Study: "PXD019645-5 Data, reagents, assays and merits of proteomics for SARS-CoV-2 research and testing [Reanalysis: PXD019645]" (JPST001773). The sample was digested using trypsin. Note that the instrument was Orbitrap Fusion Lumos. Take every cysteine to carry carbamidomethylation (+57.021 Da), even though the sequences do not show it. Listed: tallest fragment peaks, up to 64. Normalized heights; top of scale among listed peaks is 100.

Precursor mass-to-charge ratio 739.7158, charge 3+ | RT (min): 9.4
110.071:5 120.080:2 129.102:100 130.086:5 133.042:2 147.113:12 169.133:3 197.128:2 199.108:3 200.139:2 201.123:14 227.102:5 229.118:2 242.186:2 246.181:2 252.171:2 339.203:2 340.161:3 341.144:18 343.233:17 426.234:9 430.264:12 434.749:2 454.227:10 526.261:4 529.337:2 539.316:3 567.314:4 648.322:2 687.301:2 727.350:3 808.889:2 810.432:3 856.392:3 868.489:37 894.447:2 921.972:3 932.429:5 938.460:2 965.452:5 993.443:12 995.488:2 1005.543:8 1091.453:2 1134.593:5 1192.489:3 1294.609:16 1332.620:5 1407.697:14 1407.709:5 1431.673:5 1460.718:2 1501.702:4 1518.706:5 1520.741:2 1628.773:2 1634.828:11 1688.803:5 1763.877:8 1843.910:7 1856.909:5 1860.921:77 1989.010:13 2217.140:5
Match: DLKPENILCEHPNQVSPVK - almost certain, 99%
Modifications: only the fixed ones; Formula: C96H157N27O31S; Precursor mass error: -0.2 ppm; Matched intensity: 84%; Bond coverage: 14 of 18; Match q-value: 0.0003; Observed mass: 2216.126 Da; Stretches of unproven order: D1-L2, N6-I7, P12-Q14
Interpreted peaks:
  147.113 y1
  246.181 y2
  343.233 y3
  430.264 y4
  529.337 y5
  868.489 y8
  434.749 y8++
  1005.543 y9
  1134.593 y10
  1294.609 y11
  1407.709 y12
  1634.828 y14
  1763.877 y15
  1860.921 y16
  1989.010 y17
  229.118 b2
  810.432 b7
  1688.803 b14
  894.447 b15++
  129.102 y1-H2O
  130.086 y1-NH3
  426.234 y8-NH3++
  1843.910 y16-NH3
  921.972 y16-H2O++
  339.203 b3-H2O
  1332.620 b11-NH3
  1856.909 b16-H2O
  201.123 a2
  2217.140 precursor
  169.133 internal-PV-CO
  197.128 internal-PV
  199.108 internal-PE-CO
  227.102 internal-PE
  242.186 internal-LK
  340.161 internal-PNQ
  341.144 internal-PEN
  454.227 internal-PENI
  526.261 internal-PNQVS
  567.314 internal-PENIL
  110.071 immonium H
  133.042 immonium C(cam)